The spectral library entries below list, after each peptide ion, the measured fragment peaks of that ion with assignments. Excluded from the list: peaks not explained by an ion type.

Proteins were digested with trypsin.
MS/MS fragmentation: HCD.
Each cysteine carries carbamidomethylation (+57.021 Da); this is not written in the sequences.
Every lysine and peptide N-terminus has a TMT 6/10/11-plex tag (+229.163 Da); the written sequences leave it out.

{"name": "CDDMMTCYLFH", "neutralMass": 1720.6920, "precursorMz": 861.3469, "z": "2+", "ms2": [
  {"mz": 110.070, "intensity": 62, "ion": "immonium H"},
  {"mz": 120.080, "intensity": 45, "ion": "immonium F"},
  {"mz": 133.042, "intensity": 13, "ion": "immonium C(cam)"},
  {"mz": 136.075, "intensity": 73, "ion": "immonium Y"},
  {"mz": 156.075, "intensity": 80, "ion": "y1"},
  {"mz": 230.169, "intensity": 100, "ion": "tag ion"},
  {"mz": 285.132, "intensity": 8, "ion": "y2-H2O"},
  {"mz": 303.143, "intensity": 11, "ion": "y2"},
  {"mz": 505.224, "intensity": 10, "ion": "b2"},
  {"mz": 620.250, "intensity": 38, "ion": "b3"},
  {"mz": 751.289, "intensity": 47, "ion": "b4"},
  {"mz": 882.328, "intensity": 27, "ion": "b5"},
  {"mz": 965.366, "intensity": 15, "ion": "b6-H2O"},
  {"mz": 983.376, "intensity": 13, "ion": "b6"},
  {"mz": 1115.410, "intensity": 14, "ion": "a7"},
  {"mz": 1143.406, "intensity": 20, "ion": "b7"}
]}
Match probability: 0.99

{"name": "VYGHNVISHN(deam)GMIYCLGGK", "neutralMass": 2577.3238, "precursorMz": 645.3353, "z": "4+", "ms2": [
  {"mz": 110.071, "intensity": 85, "ion": "immonium H"},
  {"mz": 133.042, "intensity": 19, "ion": "immonium C(cam)"},
  {"mz": 136.075, "intensity": 58, "ion": "immonium Y"},
  {"mz": 225.097, "intensity": 7, "ion": "int. SH"},
  {"mz": 230.169, "intensity": 93, "ion": "tag ion"},
  {"mz": 301.242, "intensity": 7, "ion": "a1"},
  {"mz": 310.113, "intensity": 6, "ion": "int. HN(deam)G"},
  {"mz": 329.236, "intensity": 8, "ion": "b1"},
  {"mz": 343.693, "intensity": 12, "ion": "b4++"},
  {"mz": 376.273, "intensity": 26, "ion": "y1"},
  {"mz": 400.714, "intensity": 37, "ion": "b5++"},
  {"mz": 433.295, "intensity": 24, "ion": "y2"},
  {"mz": 450.248, "intensity": 24, "ion": "b6++"},
  {"mz": 470.241, "intensity": 13, "ion": "b11+++"},
  {"mz": 490.316, "intensity": 100, "ion": "y3"},
  {"mz": 492.297, "intensity": 8, "ion": "b2"},
  {"mz": 506.790, "intensity": 5, "ion": "b7++"},
  {"mz": 541.299, "intensity": 11, "ion": "b8-H2O++"},
  {"mz": 549.320, "intensity": 16, "ion": "b3"},
  {"mz": 550.303, "intensity": 5, "ion": "b8++"},
  {"mz": 603.399, "intensity": 28, "ion": "y4"},
  {"mz": 609.829, "intensity": 6, "ion": "b9-H2O++"},
  {"mz": 618.834, "intensity": 9, "ion": "b9++"},
  {"mz": 686.376, "intensity": 8, "ion": "b4"},
  {"mz": 704.858, "intensity": 20, "ion": "b11++"},
  {"mz": 763.427, "intensity": 7, "ion": "y5"},
  {"mz": 770.376, "intensity": 12, "ion": "b12++"},
  {"mz": 800.420, "intensity": 22, "ion": "b5"},
  {"mz": 871.494, "intensity": 7, "ion": "a6"},
  {"mz": 899.487, "intensity": 17, "ion": "b6"},
  {"mz": 1012.569, "intensity": 18, "ion": "b7"},
  {"mz": 1081.591, "intensity": 9, "ion": "b8-H2O"},
  {"mz": 1099.601, "intensity": 9, "ion": "b8"}
]}
Match probability: 0.95